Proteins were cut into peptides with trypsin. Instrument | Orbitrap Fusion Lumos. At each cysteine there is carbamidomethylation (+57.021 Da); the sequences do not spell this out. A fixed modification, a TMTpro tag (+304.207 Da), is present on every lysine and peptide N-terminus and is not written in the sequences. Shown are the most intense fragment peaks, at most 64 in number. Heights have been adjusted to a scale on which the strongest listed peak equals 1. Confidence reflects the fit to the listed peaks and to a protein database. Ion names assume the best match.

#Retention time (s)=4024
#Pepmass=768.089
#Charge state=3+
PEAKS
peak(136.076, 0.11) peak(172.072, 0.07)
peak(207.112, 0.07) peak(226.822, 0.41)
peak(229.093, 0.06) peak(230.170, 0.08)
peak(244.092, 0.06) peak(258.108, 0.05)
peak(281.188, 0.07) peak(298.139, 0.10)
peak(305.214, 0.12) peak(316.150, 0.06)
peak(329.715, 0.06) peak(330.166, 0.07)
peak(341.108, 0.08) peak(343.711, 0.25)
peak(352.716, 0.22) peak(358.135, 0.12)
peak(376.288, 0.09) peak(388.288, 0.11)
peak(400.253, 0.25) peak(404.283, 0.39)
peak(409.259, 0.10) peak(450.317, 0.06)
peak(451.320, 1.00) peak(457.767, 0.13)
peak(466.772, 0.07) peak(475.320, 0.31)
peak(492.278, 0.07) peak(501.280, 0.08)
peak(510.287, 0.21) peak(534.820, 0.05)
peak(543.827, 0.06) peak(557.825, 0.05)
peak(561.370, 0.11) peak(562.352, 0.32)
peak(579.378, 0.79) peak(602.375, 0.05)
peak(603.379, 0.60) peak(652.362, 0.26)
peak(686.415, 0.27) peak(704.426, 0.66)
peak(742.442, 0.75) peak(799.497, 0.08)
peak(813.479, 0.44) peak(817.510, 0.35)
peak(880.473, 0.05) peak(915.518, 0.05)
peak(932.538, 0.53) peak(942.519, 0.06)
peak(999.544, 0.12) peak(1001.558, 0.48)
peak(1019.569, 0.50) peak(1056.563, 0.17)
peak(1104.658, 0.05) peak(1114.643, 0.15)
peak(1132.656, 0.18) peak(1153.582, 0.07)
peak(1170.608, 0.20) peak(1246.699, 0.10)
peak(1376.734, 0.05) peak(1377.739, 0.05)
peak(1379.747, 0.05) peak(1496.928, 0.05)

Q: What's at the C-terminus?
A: The residue is lysine (K).

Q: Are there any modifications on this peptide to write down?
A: Modifications to report: none.

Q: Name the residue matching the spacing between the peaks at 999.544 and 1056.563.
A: The spacing of 57.019 matches glycine (G), whose residue mass is 57.021.

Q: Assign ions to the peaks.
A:
y1: 451.320
y2: 579.378
y3: 742.442
y4: 813.479
y5: 942.519
y6: 999.544
y7: 1056.563
y8: 1170.608
b1: 404.283
b2: 475.320
b3: 603.379
b4: 704.426
b5: 817.510
b6: 932.538
b7: 1019.569
b8: 1132.656
b9: 1246.699
y2-H2O: 561.370
y2-NH3: 562.352
y8-NH3: 1153.582
b4-H2O: 686.415
b5-H2O: 799.497
b6-NH3: 915.518
b7-H2O: 1001.558
b8-H2O: 1114.643
a1: 376.288
a8: 1104.658
int. NG: 172.072
int. NGG: 229.093
int. GGE: 244.092
int. GEA: 258.108
int. LDS-H2O: 298.139
int. LDS: 316.150
int. TLD: 330.166
int. NGGE: 358.135
immonium Y: 136.076
tag ion: 305.214

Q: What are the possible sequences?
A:
1. VAQTLDSINGGEAYQK (confidence 99%)

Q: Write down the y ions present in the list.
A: y1, y2, y3, y4, y5, y6, y7 and y8.

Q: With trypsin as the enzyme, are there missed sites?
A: None.